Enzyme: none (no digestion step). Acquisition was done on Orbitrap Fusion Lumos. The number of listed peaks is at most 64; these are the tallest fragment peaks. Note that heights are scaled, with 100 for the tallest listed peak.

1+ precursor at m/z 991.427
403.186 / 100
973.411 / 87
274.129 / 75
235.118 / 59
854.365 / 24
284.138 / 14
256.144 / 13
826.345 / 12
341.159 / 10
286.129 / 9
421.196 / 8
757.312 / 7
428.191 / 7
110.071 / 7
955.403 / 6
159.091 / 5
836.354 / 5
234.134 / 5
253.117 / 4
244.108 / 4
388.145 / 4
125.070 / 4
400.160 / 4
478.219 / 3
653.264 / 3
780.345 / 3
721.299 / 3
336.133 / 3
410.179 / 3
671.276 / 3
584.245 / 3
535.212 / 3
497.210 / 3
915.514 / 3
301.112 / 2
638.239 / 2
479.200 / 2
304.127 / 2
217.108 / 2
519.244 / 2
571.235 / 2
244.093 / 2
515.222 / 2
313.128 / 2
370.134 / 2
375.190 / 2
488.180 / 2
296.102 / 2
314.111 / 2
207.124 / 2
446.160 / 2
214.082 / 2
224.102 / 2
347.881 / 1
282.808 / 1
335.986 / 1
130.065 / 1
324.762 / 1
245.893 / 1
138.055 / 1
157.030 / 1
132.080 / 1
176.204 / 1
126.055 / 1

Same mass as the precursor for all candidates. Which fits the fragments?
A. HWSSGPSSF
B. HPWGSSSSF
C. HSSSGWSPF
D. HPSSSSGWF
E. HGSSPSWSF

B fits best. Matched b and y ions per candidate: 3 for A, 8 for B, 2 for C, 4 for D and 3 for E.

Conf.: 99%
Interpreted peaks: precursor-H2O+ = 973.411, b2+ = 235.118, y8+ = 854.365, int(PW) = 284.138, int(PW-CO) = 256.144, b8+ = 826.345, int(PWG) = 341.159, b3+ = 421.196, y7+ = 757.312, int(PWGS) = 428.191, immonium H = 110.071, immonium W = 159.091, y8-H2O+ = 836.354, y2+ = 253.117, int(WG) = 244.108, b4+ = 478.219, b7-H2O+ = 721.299, y6+ = 571.235, int(PWGSS) = 515.222, a2+ = 207.124